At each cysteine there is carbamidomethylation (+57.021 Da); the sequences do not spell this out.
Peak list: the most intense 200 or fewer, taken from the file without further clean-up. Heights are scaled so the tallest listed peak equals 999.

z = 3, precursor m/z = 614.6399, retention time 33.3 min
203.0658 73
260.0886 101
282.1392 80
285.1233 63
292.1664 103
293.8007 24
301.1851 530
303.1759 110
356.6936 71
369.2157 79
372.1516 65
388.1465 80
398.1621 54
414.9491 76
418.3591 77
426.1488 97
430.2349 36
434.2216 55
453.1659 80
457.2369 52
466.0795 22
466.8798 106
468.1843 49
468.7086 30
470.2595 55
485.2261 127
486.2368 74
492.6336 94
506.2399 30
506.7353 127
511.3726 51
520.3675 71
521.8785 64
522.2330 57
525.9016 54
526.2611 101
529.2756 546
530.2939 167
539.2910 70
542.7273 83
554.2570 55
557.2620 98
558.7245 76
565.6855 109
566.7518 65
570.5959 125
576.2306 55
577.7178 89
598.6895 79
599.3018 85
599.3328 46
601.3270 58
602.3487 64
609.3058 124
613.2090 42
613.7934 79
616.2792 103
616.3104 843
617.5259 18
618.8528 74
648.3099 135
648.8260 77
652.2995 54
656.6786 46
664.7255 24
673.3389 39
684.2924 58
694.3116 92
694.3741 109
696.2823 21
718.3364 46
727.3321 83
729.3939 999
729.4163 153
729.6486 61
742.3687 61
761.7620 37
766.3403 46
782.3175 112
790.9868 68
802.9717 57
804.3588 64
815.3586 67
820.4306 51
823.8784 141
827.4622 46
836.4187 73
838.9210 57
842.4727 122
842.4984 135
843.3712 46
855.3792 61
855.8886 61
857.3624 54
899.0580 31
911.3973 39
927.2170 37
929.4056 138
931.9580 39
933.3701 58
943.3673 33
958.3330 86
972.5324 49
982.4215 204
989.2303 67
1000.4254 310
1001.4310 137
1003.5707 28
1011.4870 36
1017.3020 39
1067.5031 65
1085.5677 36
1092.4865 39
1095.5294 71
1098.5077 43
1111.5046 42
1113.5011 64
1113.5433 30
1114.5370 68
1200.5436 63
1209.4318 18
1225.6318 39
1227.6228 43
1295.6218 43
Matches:
- IGGAGEGGASDGAILSPMPGK (prob. 90%)
Modifications: none
Formula: C77H128N22O28S
Monoisotopic mass: 1840.8989 Da
Cleavages seen: 8 of 20
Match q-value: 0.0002
Peak assignments: 301.1851 y3 | 356.6936 y7-NH3^2 | 457.2369 a6 | 485.2261 b6 | 529.2756 y5 | 616.3104 y6 | 652.2995 b9-H2O | 729.3939 y7 | 842.4727 y8 | 911.3973 b12-H2O | 929.4056 b12 | 982.4215 b13-H2O | 1000.4254 b13 | 1001.4310 b13 iso1 | 1085.5677 y11 | 1113.5011 b14 | 1225.6318 y13-H2O | 1295.6218 b16-H2O

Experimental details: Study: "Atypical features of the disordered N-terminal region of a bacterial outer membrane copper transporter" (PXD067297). The sample under study is from Caulobacter vibrioides NA1000. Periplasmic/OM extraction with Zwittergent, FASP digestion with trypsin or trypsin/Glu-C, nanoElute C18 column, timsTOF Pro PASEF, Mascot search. The sample: strain: NA1000; medium: PYE. The proteins underwent trypsin digestion. Instrument for these spectra: timsTOF Pro.